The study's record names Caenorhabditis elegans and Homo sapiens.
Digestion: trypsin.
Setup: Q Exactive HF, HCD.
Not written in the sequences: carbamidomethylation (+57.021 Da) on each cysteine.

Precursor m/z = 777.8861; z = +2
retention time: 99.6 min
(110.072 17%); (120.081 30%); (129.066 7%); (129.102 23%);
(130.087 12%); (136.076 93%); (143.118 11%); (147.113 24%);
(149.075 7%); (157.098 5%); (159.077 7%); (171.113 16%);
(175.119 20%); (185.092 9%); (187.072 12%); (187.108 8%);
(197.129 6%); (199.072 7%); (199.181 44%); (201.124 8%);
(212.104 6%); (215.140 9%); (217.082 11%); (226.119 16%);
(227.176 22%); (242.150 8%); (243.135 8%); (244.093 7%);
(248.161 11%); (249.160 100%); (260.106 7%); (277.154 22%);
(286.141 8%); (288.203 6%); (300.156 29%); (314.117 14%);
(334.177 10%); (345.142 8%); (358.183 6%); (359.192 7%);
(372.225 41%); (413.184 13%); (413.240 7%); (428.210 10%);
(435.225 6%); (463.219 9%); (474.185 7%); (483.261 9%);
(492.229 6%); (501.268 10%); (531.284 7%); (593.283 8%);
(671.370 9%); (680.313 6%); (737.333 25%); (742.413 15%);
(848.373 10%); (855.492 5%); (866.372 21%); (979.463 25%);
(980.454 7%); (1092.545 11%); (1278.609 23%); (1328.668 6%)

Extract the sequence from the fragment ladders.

The precursor is at m/z 777.8861, its charge is 2+, and its neutral mass is 1553.758 Da.

Take water plus a proton (19.018) as the start and read the y series from the C-terminus:
y1 147.113: +128.095 = K
y2 248.161: +101.048 = T
y4 492.229: +244.068 = a gap consistent with D + E
y5 593.283: +101.054 = T
y6 680.313: +87.030 = S
y7 737.333: +57.020 = G
y8 866.372: +129.039 = E
y9 979.463: +113.091 = L/I
y10 1092.545: +113.082 = L/I
y ion 1278.609: +186.064 = a gap consistent with W, or A + D, or E + G
Remaining mass between the last y ion and MH+: 276.16 = a gap consistent with L/I + Y

b series from the N-terminal end, starting value H+ (1.007):
b2 277.154: +276.147 = a gap consistent with L/I + Y
b3 334.177: +57.023 = G
b4 463.219: +129.042 = E

Result: [gap 276.147]GELLEGST[gap 244.068]TK, incomplete where a mass is shown. Mass does not tell L from I, so L stands for either.

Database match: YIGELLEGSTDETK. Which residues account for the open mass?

The gap of 276.147 is YI, calculated 276.147.
The gap of 244.068 is DE, calculated 244.070.
The whole peptide comes to 1553.746 Da, against 1553.758 measured.

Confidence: 0.99
Fragment annotation: 129.102 (y1-H2O); 130.087 (y1-NH3); 136.076 (imm. Y); 143.118 (IG-CO internal); 147.113 (y1); 159.077 (GE-CO internal); 171.113 (IG internal); 187.072 (GE internal); 199.072 (TD-H2O internal); 215.140 (EL-CO internal); 217.082 (TD internal); 243.135 (EL internal); 248.161 (y2); 249.160 (a2); 277.154 (b2); 300.156 (IGE internal); 334.177 (b3); 359.192 (y3-H2O); 413.240 (IGEL internal); 435.225 (a4); 463.219 (b4); 492.229 (y4); 593.283 (y5); 680.313 (y6); 737.333 (y7); 848.373 (y8-H2O); 866.372 (y8); 979.463 (y9); 1092.545 (y10); 1278.609 (y12)
Likely co-fragmented peptide: LITDQEIAAVEPQK (2+), giving 227.176 (b2); 372.225 (y3); 501.268 (y4); 671.370 (y6); 742.413 (y7); 855.492 (y8); 1328.668 (y12)